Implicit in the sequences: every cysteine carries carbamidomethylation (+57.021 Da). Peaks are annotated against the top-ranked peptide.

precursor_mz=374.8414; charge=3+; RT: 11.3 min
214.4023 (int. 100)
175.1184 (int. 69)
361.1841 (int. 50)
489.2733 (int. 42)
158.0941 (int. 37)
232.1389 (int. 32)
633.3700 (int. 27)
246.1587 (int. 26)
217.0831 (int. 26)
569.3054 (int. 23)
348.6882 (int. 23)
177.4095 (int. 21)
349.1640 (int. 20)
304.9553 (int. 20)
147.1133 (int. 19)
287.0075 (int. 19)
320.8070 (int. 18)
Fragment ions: y_1-NH3 = 158.0941; y_1 = 175.1184; y_2 = 232.1389; y_3 = 361.1841; y_4 = 489.2733
Best hit: LEDEM(+15.99)KEGR, probability 0.99
PTMs: oxidation on M5
Formula: C44H75N13O19S
Cleavages seen: 4 of 8
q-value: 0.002
Protein: Alpha-crystallin (hspX, P9WMK1)
Protein's organism: Mycobacterium tuberculosis
Residues whose order the peaks leave open: L1-M5

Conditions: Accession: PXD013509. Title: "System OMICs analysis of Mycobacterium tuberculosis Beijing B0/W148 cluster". Taxon: Mycobacterium tuberculosis. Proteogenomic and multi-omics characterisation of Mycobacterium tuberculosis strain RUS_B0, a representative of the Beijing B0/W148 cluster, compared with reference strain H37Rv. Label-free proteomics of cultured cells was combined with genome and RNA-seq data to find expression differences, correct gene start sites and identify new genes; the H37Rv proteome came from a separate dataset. Recorded for this sample: material: cells; medium: Middlebrook 7H9 with OADC; extract: whole-cell lysate, in-gel trypsin digest. For digestion, trypsin was used. Which instrument? Q Exactive.